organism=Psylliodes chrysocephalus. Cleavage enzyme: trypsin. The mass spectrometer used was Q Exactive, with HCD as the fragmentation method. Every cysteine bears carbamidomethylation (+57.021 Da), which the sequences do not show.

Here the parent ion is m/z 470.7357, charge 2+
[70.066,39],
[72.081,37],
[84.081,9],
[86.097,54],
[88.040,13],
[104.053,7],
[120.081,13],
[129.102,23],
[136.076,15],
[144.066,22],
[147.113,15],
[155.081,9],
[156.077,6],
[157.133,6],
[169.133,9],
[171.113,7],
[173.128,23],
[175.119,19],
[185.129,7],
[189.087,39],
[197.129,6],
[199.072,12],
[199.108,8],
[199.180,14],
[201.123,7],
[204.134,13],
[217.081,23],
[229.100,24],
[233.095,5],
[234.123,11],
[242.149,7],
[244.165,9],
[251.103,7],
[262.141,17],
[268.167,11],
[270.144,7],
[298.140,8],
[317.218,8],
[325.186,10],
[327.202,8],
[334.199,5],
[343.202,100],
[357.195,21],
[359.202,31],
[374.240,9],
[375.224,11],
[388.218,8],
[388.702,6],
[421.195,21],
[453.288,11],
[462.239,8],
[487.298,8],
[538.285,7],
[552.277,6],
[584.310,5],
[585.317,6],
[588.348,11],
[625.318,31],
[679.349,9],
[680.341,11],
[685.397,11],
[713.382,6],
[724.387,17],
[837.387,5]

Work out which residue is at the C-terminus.
The residue is lysine (K).

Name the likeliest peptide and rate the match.
1. DTVSYLDK | 99%

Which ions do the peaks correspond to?
imm V 72.081, imm K-NH3 84.081, imm L/I 86.097, a1 88.040, y1-H2O 129.102, imm Y 136.076, y1 147.113, a2 189.087, b2-H2O 199.072, b2 217.081, y2 262.141, b3-H2O 298.140, y3 375.224, y4 538.285, y5 625.318, y6 724.387

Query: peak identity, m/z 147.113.
That's y1 at m/z 147.113, in other words the last residue (K), charge 1+.